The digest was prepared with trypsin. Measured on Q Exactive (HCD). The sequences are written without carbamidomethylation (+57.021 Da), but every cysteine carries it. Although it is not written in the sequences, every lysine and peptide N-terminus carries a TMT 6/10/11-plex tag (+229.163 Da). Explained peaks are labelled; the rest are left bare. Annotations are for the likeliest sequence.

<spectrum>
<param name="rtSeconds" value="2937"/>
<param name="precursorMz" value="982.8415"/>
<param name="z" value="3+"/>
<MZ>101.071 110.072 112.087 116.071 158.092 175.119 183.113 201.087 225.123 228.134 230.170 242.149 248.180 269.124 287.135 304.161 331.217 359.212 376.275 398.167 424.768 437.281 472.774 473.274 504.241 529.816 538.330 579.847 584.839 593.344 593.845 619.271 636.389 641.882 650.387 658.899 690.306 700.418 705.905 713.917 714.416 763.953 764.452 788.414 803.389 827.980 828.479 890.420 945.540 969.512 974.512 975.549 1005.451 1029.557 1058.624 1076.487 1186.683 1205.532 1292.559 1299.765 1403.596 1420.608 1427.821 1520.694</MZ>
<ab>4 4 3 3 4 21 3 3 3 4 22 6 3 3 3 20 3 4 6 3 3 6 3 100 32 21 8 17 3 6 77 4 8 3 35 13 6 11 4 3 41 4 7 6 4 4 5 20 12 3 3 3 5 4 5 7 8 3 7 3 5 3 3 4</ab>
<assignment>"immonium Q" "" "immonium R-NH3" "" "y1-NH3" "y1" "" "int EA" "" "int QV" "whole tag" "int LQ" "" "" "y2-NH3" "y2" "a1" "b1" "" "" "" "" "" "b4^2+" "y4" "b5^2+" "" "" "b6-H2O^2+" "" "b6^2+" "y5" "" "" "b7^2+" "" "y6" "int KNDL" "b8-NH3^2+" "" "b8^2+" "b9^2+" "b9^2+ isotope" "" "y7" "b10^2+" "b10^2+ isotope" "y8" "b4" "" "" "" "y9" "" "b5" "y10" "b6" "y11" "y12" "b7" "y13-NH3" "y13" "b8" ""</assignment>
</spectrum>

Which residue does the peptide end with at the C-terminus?
That is arginine (R).

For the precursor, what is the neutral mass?
In daltons, 2945.503, from (m/z − 1.00728) × 3.

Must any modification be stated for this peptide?
None to report.

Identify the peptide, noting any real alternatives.
EKNDLQLQVQSEADSLADAEER
P(correct): 99%

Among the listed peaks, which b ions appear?
b1, b4, b5, b6, b7, b8, b9 and b10.

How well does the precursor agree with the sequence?
The m/z should be 982.8401 in theory, so the error is +1.5 ppm.

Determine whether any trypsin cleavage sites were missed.
1 found, after K2.

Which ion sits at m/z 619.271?
The ion y5 gives the peak at m/z 619.271; it corresponds to the last 5 residues (DAEER), charge 1+.